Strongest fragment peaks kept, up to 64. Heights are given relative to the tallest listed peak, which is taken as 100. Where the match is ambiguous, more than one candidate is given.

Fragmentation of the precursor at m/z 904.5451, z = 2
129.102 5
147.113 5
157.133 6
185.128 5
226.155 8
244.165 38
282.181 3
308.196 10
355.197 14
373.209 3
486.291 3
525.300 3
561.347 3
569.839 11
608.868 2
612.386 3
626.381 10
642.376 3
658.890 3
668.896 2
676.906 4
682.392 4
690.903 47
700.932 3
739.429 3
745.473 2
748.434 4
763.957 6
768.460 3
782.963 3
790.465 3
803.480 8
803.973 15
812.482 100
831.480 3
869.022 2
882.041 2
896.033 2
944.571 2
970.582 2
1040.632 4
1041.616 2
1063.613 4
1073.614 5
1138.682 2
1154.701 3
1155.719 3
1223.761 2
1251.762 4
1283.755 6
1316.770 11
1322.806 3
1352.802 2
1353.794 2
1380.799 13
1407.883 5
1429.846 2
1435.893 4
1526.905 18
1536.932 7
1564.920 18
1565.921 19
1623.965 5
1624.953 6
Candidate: ALPPLPRPPTPK(cam)LEPK
Posterior probability: 0.75
Other possibilities: another sequence or form, probability 0.25
Measured neutral mass: 1807.076 Da
Assignments: y1 147.11; y2 244.17; y3 373.21; y4 486.29; y6 768.46; y9 1063.61; y11 1316.77; y11^2+ 658.89; y12 1429.85; y13 1526.91; y13^2+ 763.96; y14 1623.97; y14^2+ 812.48; y15^2+ 869.02; b2 185.13; b3 282.18; b7 745.47; b10 1040.63; b12 1322.81; b14 1564.92; b14^2+ 782.96; y1-H2O 129.10; y2-H2O 226.16; y3-H2O 355.20; y14-H2O^2+ 803.48; y14-NH3^2+ 803.97; a2 157.13; a14 1536.93; precursor-NH3^2+ 896.03; int. LPP 308.20; int. PK(cam)LE 525.30; int. PPLPR 561.35; b14 M+1 1565.92

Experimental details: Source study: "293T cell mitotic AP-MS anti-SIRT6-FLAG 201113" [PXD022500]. Biological source: Homo sapiens. Sample conditions: strain: HEK293T; material: cells; treatment: paclitaxel (mitotic arrest); time: mitosis; medium: DMEM with 10% fetal bovine serum; extract: anti-FLAG immunoprecipitation, in-gel digest. The proteins underwent trypsin digestion. Acquisition details: instrument Q Exactive HF, fragmentation HCD.